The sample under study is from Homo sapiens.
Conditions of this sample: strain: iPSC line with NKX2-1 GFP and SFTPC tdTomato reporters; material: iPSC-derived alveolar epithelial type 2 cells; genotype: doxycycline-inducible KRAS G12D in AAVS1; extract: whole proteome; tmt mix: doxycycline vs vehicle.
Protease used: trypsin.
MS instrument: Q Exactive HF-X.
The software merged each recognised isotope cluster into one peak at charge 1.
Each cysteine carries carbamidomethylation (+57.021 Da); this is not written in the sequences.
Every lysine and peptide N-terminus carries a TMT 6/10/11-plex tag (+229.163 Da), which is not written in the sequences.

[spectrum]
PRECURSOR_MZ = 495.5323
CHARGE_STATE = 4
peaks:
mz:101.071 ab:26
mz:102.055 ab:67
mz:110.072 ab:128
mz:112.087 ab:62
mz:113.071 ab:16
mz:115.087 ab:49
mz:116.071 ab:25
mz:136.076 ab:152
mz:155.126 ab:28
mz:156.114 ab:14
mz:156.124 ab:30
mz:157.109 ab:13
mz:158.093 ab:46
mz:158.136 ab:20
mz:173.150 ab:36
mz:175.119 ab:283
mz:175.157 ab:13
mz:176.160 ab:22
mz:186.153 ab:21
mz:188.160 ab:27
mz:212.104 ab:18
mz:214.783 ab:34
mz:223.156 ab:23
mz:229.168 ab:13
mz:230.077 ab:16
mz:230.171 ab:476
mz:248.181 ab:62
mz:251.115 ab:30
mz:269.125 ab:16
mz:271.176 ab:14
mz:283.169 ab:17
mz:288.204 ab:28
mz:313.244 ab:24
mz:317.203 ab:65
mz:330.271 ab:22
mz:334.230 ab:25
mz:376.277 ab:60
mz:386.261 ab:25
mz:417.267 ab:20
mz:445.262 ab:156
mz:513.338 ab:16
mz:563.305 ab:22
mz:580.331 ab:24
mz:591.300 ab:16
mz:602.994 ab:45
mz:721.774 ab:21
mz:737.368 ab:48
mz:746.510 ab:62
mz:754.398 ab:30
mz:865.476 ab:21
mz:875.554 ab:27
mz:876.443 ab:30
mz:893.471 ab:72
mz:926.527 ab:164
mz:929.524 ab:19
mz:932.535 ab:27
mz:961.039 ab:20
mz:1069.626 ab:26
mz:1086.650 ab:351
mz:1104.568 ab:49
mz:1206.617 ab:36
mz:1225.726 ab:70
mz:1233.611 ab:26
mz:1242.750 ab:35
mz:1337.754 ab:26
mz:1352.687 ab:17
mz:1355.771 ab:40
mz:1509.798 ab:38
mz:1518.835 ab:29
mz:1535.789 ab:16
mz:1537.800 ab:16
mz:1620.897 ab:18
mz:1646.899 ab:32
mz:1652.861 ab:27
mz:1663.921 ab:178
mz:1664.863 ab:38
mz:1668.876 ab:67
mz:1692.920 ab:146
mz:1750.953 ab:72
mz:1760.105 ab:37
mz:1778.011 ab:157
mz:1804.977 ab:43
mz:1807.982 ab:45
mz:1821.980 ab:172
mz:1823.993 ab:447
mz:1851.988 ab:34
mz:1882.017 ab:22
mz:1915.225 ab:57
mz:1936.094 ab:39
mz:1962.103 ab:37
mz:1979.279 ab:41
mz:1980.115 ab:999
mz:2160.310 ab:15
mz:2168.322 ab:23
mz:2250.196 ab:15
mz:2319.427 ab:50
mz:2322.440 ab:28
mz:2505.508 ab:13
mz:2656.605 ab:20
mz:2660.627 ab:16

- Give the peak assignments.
  101.071 [Q immonium]; 102.055 [E immonium]; 112.087 [R-NH3 immonium]; 136.076 [Y immonium]; 157.109 [y1-H2O]; 158.093 [y1-NH3]; 175.119 [y1]; 230.171 [intact tag]; 271.176 [y2-NH3]; 288.204 [y2]; 317.203 [b1]; 417.267 [a2]; 445.262 [b2]; 580.331 [a3]; 591.300 [b3-NH3]; 737.368 [b4]; 746.510 [y4]; 865.476 [a5]; 875.554 [y5]; 876.443 [b5-NH3]; 893.471 [b5]; 1069.626 [y7-NH3]; 1086.650 [y7]; 1104.568 [b7]; 1225.726 [y8-NH3]; 1233.611 [b8]; 1242.750 [y8]

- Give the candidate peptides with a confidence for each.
  1. SQYERPNETKIR (99%)

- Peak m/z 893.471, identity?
  m/z 893.471: b5, the first 5 residues (SQYER), charge 1+.

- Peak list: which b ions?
  b1, b2, b4, b5, b7 and b8.